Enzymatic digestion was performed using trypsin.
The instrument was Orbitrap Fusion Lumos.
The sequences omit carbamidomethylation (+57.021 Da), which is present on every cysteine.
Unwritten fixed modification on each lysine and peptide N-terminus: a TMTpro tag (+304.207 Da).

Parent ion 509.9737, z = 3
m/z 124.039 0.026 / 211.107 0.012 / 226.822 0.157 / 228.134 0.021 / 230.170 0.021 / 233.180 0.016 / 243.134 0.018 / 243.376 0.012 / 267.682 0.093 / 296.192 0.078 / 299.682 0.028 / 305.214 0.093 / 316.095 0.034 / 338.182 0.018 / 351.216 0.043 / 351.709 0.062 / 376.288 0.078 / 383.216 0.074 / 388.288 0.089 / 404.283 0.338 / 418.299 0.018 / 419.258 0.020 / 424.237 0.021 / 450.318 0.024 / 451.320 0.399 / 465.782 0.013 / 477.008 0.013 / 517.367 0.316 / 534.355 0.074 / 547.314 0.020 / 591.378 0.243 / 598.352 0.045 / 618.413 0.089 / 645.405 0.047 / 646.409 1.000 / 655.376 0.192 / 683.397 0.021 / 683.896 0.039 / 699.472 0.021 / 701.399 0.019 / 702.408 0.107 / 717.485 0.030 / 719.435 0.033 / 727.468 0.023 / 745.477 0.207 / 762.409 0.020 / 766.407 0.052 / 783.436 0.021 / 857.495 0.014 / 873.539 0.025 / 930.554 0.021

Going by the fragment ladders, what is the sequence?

The 3+ precursor at m/z 509.9737 corresponds to a neutral mass of 1526.899 Da.

y ions read from the C-terminal end; the starting point is water plus a proton (19.018):
y1 451.320: +432.302 = K(+304.21)
y2 598.352: +147.032 = M(+15.99)
y3 655.376: +57.024 = G
y4 783.436: +128.060 = Q
MH+ minus the last y ion: 744.47 = a stretch of undetermined residues

b ladder, read from the N-terminal end, beginning with a proton (1.007):
b1 404.283: +403.276 = V with the terminal +304.21
b2 517.367: +113.084 = L/I
b3 646.409: +129.042 = E
b4 745.477: +99.068 = V
b5 873.539: +128.062 = Q
b6 930.554: +57.015 = G
MH+ minus water minus the last b ion: 579.34 = a gap consistent with K(+304.21) + M(+15.99)

Record: peptide VLEVQGM[Oxidation]K, matched; mass 1526.899 Da, calculated. Caveat: nothing in these steps tells L from I.

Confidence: near certain
Labelled peaks: 646.409 -> b3, 451.320 -> y1, 404.283 -> b1, 517.367 -> b2, 591.378 -> y3-CH4SO, 745.477 -> b4, 655.376 -> y3, 305.214 -> intact tag, 267.682 -> y2-CH4SO++, 618.413 -> a3, 376.288 -> a1, 534.355 -> y2-CH4SO, 766.407 -> y4-NH3, 598.352 -> y2, 719.435 -> y4-CH4SO, 717.485 -> a4, 299.682 -> y2++, 873.539 -> b5, 727.468 -> b4-H2O, 228.134 -> internal VQ, 783.436 -> y4, 930.554 -> b6, 243.134 -> internal LE